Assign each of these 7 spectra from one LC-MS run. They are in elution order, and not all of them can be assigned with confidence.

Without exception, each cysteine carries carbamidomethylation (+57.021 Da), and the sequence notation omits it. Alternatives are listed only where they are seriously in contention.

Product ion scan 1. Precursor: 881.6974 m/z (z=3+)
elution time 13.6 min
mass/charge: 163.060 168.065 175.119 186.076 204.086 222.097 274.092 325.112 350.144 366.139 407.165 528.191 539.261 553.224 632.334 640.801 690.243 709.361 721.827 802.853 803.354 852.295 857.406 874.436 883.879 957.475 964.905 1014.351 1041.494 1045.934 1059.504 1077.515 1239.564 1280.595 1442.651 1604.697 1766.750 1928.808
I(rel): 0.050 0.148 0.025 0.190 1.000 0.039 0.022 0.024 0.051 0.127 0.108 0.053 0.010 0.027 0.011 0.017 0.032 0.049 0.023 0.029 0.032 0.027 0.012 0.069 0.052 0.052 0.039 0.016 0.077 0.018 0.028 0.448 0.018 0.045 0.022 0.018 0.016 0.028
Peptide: NQTNLER plus an N-glycan near 1769 Da; its composition is open
Posterior probability: 0.90
Fragment assignments: 168.065 HexNAc-2H2O, 175.119 y1, 186.076 HexNAc-H2O, 204.086 HexNAc, 366.139 HexHexNAc, 528.191 Hex2HexNAc, 539.261 Y1++, 632.334 y5, 640.801 Y2++, 721.827 Y3++, 802.853 Y4++, 803.354 Y4++ isotope, 874.436 Y0, 883.879 Y5++, 1077.515 Y1, 1280.595 Y2, 1442.651 Y3, 1604.697 Y4, 1766.750 Y5

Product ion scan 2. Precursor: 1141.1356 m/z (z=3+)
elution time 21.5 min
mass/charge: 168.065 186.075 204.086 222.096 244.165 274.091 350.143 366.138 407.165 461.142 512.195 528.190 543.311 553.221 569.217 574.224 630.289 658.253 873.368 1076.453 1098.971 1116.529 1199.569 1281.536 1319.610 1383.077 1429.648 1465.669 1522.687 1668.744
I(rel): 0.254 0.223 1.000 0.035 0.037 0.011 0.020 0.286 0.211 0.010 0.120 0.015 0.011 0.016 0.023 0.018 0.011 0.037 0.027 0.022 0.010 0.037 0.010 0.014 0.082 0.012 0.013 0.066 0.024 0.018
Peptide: NECGILADPK carrying about 2305 Da of N-glycan of unsettled composition
Posterior probability: 0.90
Fragment assignments: 168.065 HexNAc-2H2O, 186.075 HexNAc-H2O, 204.086 HexNAc, 244.165 y2, 366.138 HexHexNAc, 461.142 b4, 512.195 HexHexNAcFuc, 528.190 Hex2HexNAc, 543.311 y5, 574.224 b5, 873.368 b8, 1116.529 Y0, 1319.610 Y1, 1465.669 Y1+Fuc, 1522.687 Y2, 1668.744 Y2+Fuc

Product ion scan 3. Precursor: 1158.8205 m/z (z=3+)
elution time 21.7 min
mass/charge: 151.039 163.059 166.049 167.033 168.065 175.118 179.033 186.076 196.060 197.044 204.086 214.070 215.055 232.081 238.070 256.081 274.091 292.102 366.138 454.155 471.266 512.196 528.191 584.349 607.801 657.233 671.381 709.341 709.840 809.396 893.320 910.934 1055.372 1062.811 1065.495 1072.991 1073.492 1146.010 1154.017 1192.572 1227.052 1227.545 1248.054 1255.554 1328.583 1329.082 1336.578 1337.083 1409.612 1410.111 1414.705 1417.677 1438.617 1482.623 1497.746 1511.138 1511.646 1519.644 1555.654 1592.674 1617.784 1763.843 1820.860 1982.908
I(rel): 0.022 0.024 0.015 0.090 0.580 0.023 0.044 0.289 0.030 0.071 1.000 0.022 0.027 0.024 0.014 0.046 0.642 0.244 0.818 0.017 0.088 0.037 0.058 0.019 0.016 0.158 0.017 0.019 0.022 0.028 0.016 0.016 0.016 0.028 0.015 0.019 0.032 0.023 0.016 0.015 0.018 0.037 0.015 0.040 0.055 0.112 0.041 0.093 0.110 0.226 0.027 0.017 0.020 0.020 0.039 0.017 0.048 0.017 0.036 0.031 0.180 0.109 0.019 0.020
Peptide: VTPACN[+2059.7349]TSLPAQR
Posterior probability: 0.90
Elemental formula: C137H228N24O77S
Cleavages seen: 5 of 12
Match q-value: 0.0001
Order not shown by the fragments: V1-T2, P3-T7, P10-Q12
Fragment assignments: 168.065 HexNAc-2H2O, 175.118 y1, 186.076 HexNAc-H2O, 204.086 HexNAc, 274.091 NeuAc-H2O, 292.102 NeuAc, 366.138 HexHexNAc, 471.266 y4, 512.196 HexHexNAcFuc, 528.191 Hex2HexNAc, 584.349 y5, 607.801 y11++, 657.233 HexHexNAcNeuAc, 671.381 y6, 809.396 Y1++, 910.934 Y2++, 1072.991 Y4++, 1073.492 Y4++ isotope, 1154.017 Y5++, 1414.705 Y0, 1617.784 Y1, 1763.843 Y1+Fuc, 1820.860 Y2, 1982.908 Y3

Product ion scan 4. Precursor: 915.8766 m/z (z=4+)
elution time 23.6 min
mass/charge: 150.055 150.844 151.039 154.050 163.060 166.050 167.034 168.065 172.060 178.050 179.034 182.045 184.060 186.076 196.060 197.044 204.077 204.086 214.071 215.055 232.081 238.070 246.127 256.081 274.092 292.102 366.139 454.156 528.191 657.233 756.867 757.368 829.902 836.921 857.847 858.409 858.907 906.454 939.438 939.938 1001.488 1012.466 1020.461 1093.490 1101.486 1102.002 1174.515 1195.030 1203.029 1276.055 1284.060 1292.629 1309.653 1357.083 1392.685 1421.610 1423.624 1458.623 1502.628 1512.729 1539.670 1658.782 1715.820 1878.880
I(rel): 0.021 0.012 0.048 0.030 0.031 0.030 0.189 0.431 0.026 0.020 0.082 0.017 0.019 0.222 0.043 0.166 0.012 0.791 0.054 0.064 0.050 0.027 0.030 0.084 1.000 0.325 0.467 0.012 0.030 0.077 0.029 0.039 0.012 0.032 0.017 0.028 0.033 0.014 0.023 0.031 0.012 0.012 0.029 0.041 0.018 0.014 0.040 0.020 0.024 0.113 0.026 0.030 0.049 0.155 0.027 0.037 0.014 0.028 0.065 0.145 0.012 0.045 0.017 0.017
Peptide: no confident match

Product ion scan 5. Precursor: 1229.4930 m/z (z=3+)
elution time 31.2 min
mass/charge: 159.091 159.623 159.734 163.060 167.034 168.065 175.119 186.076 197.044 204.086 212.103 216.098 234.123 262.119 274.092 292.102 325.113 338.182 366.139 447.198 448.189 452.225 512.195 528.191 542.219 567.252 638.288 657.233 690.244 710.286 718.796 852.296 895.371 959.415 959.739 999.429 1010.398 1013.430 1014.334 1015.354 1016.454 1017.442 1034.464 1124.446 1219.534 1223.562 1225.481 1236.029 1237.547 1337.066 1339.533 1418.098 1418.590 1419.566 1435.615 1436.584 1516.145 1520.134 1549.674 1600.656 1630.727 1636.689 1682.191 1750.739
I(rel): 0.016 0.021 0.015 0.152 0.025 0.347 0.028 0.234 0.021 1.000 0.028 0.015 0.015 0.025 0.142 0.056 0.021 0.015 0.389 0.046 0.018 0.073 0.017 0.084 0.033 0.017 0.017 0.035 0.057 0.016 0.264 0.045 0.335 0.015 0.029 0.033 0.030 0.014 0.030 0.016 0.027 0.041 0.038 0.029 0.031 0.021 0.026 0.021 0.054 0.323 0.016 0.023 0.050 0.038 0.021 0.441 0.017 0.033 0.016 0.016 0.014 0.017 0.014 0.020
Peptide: NFNASWNSIPNTNDPCADNYR with an N-glycan of about 1216 Da, composition not settled
Posterior probability: 0.90
Fragment assignments: 159.091 Imm-W, 168.065 HexNAc-2H2O, 175.119 y1, 186.076 HexNAc-H2O, 204.086 HexNAc, 212.103 PN internal, 216.098 NT internal, 234.123 a2, 262.119 b2, 338.182 y2, 366.139 HexHexNAc, 447.198 b4, 448.189 y7++, 452.225 y3, 528.191 Hex2HexNAc, 542.219 PNTND internal, 567.252 y4, 638.288 y5, 710.286 y12-NH3++, 718.796 y12++, 895.371 y7, 959.415 Y2+++, 1010.398 y8, 1013.430 Y3+++, 1016.454 b9-H2O, 1017.442 b9-NH3, 1034.464 b9, 1124.446 y9, 1225.481 y10, 1337.066 Y1++, 1339.533 y11, 1419.566 y12-NH3, 1436.584 y12, 1549.674 y13, 1600.656 Y4++, 1636.689 y14, 1750.739 y15

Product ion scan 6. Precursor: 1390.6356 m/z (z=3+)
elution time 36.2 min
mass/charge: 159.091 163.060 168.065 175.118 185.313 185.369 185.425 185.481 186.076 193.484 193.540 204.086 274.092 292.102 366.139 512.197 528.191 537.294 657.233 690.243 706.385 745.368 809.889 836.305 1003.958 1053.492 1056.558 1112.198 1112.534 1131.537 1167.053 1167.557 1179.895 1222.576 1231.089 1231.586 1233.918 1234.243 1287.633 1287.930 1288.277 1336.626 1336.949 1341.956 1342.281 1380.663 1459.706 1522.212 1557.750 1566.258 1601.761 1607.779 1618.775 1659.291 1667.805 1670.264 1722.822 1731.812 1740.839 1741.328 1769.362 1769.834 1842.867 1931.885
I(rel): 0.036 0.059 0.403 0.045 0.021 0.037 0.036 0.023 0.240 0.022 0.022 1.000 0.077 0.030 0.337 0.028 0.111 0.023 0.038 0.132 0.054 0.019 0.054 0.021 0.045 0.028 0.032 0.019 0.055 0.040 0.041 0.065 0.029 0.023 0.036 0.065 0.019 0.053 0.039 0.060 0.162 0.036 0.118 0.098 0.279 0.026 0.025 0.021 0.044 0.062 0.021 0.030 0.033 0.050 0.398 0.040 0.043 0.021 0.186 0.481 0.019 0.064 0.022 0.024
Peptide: not identified

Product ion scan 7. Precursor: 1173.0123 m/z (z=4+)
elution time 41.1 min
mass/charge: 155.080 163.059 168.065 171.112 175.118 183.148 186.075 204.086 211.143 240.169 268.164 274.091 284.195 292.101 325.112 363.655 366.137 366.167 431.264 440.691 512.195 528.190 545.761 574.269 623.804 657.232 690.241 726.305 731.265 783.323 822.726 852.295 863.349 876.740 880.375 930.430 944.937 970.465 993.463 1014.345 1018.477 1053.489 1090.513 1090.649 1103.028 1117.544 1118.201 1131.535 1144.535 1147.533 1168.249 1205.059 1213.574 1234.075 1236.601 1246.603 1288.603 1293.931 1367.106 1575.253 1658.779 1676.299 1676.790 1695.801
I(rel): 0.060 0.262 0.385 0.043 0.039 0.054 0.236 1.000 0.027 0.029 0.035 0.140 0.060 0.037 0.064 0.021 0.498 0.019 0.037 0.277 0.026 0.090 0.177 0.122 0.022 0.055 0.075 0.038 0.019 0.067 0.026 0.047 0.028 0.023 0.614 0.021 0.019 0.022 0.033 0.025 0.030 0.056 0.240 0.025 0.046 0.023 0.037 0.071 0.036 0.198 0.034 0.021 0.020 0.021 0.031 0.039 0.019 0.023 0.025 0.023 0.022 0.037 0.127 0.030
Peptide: unassigned

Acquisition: Digestion: trypsin. Fragmentation: HCD.